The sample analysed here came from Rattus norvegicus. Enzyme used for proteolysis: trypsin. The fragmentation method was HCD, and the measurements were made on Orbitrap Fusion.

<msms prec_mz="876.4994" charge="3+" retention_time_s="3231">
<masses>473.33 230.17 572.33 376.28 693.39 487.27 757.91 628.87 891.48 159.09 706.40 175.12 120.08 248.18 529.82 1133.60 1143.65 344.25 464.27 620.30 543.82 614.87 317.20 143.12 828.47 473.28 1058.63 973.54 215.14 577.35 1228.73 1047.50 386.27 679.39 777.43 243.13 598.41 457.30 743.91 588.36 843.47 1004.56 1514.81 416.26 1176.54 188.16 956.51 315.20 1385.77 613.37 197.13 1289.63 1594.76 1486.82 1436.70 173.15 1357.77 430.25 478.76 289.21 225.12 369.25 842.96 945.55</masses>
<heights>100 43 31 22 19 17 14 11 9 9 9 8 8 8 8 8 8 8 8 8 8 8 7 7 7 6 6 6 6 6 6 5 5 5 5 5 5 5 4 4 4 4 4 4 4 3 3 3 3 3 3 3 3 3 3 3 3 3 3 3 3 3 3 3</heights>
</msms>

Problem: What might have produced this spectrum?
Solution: (tmt)-RPFTQNLGLEELGIELDPK(tmt) 99%

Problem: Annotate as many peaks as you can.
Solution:
imm(F) 120.08
internal LE-CO 215.14
internal LE-H2O 225.12
whole tag 230.17
internal LE 243.13
y1 376.28
b1 386.27
b5 2+ 430.25
y2 473.33
b6-NH3 2+ 478.76
b6 2+ 487.27
b7 2+ 543.82
b8 2+ 572.33
y3 588.36
b3-NH3 613.37
b9 2+ 628.87
b10 2+ 693.39
b11 2+ 757.91
b13 2+ 842.96
b13 2+ isotope 843.47
a6 945.55
b6-NH3 956.51
b6 973.54
b8 1143.65
a10 1357.77
b10 1385.77
a11 1486.82
b11 1514.81